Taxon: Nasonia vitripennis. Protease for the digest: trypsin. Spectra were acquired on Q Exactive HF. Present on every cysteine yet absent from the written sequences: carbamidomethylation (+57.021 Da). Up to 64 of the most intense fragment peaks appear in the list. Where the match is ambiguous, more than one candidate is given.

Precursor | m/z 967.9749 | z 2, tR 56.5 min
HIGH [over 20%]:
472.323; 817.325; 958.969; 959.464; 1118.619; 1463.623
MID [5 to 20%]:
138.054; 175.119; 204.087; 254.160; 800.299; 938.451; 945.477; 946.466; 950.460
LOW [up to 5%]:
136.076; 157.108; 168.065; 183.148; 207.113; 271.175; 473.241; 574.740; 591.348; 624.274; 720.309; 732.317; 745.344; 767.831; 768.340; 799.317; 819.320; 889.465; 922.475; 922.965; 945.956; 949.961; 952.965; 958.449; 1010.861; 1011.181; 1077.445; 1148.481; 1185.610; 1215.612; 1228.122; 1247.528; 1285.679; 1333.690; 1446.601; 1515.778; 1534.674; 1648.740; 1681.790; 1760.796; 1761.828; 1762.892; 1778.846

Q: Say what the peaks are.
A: 136.076 = immonium Y | 157.108 = y1-H2O | 175.119 = y1 | 254.160 = b2 | 271.175 = y2-NH3 | 472.323 = y4 | 574.740 = b10++ | 624.274 = b11++ | 732.317 = b13++ | 745.344 = y13-H2O++ | 767.831 = b14++ | 799.317 = b7-H2O | 800.299 = b7-NH3 | 817.325 = b7 | 958.969 = p-H2O++ | 959.464 = p-NH3++ | 1077.445 = b9 | 1118.619 = y10 | 1148.481 = b10 | 1247.528 = b11 | 1446.601 = b13-NH3 | 1463.623 = b13 | 1534.674 = b14 | 1681.790 = y15 | 1760.796 = b16 | 1761.828 = y16-NH3 | 1778.846 = y16

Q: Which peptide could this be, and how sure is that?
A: RPSSNCDPYAVTDALIR (firm)

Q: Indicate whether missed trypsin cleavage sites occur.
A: It has none.

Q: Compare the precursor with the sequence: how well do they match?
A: The mass error is +1.9 ppm, as the calculated m/z is 967.9731.